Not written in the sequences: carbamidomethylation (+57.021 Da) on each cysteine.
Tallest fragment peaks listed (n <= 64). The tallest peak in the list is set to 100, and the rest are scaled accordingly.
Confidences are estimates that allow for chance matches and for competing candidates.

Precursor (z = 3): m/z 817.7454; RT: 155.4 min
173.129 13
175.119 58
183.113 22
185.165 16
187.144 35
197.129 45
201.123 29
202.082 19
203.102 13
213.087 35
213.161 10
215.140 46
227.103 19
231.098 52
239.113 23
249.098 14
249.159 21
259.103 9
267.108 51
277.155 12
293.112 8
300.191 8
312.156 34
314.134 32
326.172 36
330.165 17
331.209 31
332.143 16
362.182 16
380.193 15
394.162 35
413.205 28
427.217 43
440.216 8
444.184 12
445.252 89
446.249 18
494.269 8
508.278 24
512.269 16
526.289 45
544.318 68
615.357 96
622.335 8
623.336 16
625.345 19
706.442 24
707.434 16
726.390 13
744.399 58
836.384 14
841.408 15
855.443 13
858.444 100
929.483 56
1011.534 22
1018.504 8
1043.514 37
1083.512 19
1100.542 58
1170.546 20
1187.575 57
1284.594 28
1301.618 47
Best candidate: LTETVVTEYLNSGNANEAVNGVR with an M+1 precursor
Estimated confidence: strong
Also possible: -
Modifications: none
Calculated mass: 2449.2085 Da
Intensity explained: 78%
Bond coverage: 13 of 22
From protein: Eukaryotic translation initiation factor 4 gamma 2 (EIF4G2, P78344)
Location: 547-569
Measured neutral mass: 2450.214 Da (M+1 peak)
Order not shown by the fragments: L1-T2, E3-L10, G21-V22
Fragment matches: 858.44 -> y8; 615.36 -> y6; 445.25 -> y4; 544.32 -> y5; 1100.54 -> y11; 744.40 -> y7; 175.12 -> y1; 1187.58 -> y12; 929.48 -> y9; 231.10 -> int(TE); 1301.62 -> y13; 215.14 -> b2; 197.13 -> b2-H2O; 526.29 -> b5-H2O; 427.22 -> b4-H2O; 1043.51 -> y10; 326.17 -> b3-H2O; 213.09 -> int(TE-H2O); 187.14 -> a2; 394.16 -> int(TEY); 312.16 -> int(ETV-H2O); 314.13 -> int(TET-H2O); 331.21 -> y3; 201.12 -> int(TV); 1284.59 -> y13-NH3; 183.11 -> int(TV-H2O); 249.16 -> int(YL-CO); 1170.55 -> y12-NH3; 1083.51 -> y11-NH3; 202.08 -> int(NS); 330.17 -> int(ETV); 332.14 -> int(TET); 841.41 -> y8-NH3; 855.44 -> b8-H2O; 203.10 -> int(TE-CO); 173.13 -> int(TV-CO); 277.16 -> int(YL); 259.10 -> int(NSG); 1018.50 -> b9-H2O; 300.19 -> int(TVV); 293.11 -> int(EY)

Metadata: Organism(s): Homo sapiens. Experimental condition: material: cell line; strain: OVCAR5. Digestion enzyme: trypsin. Fragmented by HCD.